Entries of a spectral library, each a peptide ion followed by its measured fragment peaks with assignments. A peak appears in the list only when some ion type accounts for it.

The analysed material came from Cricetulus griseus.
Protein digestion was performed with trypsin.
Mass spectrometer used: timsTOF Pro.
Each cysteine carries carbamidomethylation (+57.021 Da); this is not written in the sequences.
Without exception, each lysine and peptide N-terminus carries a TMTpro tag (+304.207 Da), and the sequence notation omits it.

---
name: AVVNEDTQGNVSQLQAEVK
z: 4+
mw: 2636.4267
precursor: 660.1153
ms2:
  305.214: 47  # intact tag
  376.255: 52  # b1
  451.319: 71  # y1
  475.319: 100  # b2
  550.387: 30  # y2
  574.388: 68  # b3
  679.428: 35  # y3
  688.431: 54  # b4
  750.467: 34  # y4
  817.480: 18  # b5
  932.502: 28  # b6
Estimated confidence: 0.99

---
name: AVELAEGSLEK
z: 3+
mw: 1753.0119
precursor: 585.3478
ms2:
  376.253: 15  # b1
  451.318: 26  # y1
  475.323: 22  # b2
  576.360: 13  # a3
  580.361: 29  # y2
  604.360: 100  # b3
  693.446: 8  # y3
  717.443: 57  # b4
  780.475: 7  # y4
  788.481: 23  # b5
Estimated confidence: 0.99